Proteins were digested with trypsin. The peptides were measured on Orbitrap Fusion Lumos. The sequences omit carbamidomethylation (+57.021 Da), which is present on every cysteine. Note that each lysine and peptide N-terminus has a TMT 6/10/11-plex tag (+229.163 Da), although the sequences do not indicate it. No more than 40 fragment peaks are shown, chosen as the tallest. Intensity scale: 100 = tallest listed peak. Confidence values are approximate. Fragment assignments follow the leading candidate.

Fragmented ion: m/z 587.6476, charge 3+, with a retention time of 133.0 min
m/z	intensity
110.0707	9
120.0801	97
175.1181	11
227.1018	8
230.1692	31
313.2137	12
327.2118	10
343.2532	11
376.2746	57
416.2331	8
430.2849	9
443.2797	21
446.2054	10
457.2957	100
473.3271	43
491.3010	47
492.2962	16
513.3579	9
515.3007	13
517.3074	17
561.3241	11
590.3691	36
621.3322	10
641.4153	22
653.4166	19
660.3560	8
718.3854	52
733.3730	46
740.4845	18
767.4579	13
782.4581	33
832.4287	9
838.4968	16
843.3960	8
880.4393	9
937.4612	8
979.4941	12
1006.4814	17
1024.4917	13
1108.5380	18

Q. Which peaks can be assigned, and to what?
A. imm F (120.08) | tag ion (230.17) | y1 (376.27) | b2 (430.28) | y2 (491.30) | b3 (561.32) | y3 (590.37) | b5 (733.37) | b6 (880.44) | b7 (937.46) | b8-H2O (1006.48) | b8 (1024.49)

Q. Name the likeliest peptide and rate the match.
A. TVMGDFGSFVDK, firm

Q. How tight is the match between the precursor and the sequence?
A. m/z calculated: 587.6480. Resulting error: -0.6 ppm.

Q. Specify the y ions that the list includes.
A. y1, y2 and y3.